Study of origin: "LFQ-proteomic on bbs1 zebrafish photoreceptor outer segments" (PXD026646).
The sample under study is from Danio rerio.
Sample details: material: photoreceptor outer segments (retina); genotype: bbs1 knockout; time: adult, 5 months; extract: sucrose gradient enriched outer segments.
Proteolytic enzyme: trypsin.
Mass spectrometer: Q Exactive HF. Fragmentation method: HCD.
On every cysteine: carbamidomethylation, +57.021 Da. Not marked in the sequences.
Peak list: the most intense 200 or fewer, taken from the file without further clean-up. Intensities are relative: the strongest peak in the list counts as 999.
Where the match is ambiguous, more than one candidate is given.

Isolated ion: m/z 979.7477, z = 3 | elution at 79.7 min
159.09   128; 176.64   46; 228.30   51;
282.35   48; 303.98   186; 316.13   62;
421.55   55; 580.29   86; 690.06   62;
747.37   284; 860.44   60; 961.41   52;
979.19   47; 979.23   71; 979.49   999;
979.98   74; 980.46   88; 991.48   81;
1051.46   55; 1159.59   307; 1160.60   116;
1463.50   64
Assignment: KPEDWDEDM(+15.99)DGEWEPAMIPNPEYK
Chance of being right: 60%
Observed mass: 2936.221 Da
Peak identities: 159.09 = W immonium, 316.13 = int. EW, 580.29 = y10++, 747.37 = y6+, 860.44 = y7+, 991.48 = y8+, 1159.59 = y10+, 1160.60 = y10+ isotope, 1463.50 = b12+